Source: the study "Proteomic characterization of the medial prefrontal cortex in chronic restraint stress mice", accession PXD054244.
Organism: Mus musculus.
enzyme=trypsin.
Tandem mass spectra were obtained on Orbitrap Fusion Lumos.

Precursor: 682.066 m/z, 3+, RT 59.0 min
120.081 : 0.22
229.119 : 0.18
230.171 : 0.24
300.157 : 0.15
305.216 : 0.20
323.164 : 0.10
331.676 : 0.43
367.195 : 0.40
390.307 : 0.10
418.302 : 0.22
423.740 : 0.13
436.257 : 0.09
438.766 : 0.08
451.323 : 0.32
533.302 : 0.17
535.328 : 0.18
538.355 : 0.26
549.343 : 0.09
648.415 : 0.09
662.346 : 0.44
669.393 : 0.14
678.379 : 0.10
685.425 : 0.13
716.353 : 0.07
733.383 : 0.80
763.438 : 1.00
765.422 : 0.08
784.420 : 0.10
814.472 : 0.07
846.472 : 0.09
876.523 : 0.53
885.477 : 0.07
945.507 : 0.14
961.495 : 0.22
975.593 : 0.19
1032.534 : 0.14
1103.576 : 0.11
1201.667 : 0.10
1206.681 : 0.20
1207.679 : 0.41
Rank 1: (+304.21)-MVIDIVLATDMSK(+304.21), 99%
Mods: a TMTpro tag on the N-terminus and a TMTpro tag on K13
Theoretical neutral mass: 2043.1605 Da
Species: Mus musculus
Precursor neutral mass: 2043.176 Da
Order not shown by the fragments: L7-A8
Explained peaks: 763.438 b4, 876.523 b5, 451.323 y1, 538.355 y2, 305.216 whole tag, 975.593 b6, 535.328 b2, 669.393 y3, 784.420 y4, 436.257 b1, 648.415 b3, 885.477 y5